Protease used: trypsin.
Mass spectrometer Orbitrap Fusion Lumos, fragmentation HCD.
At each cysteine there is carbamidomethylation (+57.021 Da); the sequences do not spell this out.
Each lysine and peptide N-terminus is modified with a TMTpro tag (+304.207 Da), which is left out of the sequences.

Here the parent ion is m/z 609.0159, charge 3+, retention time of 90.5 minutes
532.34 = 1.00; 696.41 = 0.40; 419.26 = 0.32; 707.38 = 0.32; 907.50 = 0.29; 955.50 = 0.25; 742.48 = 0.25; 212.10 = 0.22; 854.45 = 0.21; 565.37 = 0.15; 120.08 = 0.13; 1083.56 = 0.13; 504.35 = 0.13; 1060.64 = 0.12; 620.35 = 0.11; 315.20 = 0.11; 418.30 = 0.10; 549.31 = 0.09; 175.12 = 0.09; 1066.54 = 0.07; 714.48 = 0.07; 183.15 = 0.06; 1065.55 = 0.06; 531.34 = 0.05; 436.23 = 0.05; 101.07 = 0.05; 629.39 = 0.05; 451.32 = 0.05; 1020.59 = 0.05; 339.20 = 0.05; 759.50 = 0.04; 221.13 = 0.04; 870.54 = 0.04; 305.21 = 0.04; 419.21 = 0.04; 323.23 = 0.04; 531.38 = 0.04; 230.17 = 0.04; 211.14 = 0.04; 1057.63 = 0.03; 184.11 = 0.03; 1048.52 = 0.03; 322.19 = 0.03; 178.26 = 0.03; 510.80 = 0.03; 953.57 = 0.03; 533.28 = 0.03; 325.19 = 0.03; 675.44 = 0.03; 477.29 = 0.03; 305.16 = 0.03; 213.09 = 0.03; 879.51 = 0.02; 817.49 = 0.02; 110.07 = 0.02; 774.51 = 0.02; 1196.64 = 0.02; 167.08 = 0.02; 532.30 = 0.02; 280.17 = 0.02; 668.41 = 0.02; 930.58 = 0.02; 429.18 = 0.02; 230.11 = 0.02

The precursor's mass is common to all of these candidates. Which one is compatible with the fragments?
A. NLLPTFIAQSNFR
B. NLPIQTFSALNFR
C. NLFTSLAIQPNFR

B, that is, NLPIQTFSALNFR. Ion types: b and y; matched: 7 for A, 15 for B and 6 for C.

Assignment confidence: 99%
Assignments:
ion	m/z
Q immonium	101.07
F immonium	120.08
y1	175.12
int LP-CO	183.15
int LP	211.14
int QT-H2O	212.10
int QT	230.11
y2-NH3	305.16
tag ion	305.21
y2	322.19
int PIQ	339.20
y3-NH3	419.21
b1	419.26
y3	436.23
a2	504.35
b2	532.34
y9-H2O²⁺	533.28
y4	549.31
y5	620.35
b3	629.39
y6	707.38
a4	714.48
b4	742.48
y7	854.45
b5	870.54
b6-H2O	953.57
y8	955.50
y9-H2O	1065.55
y9-NH3	1066.54
y9	1083.56
y10	1196.64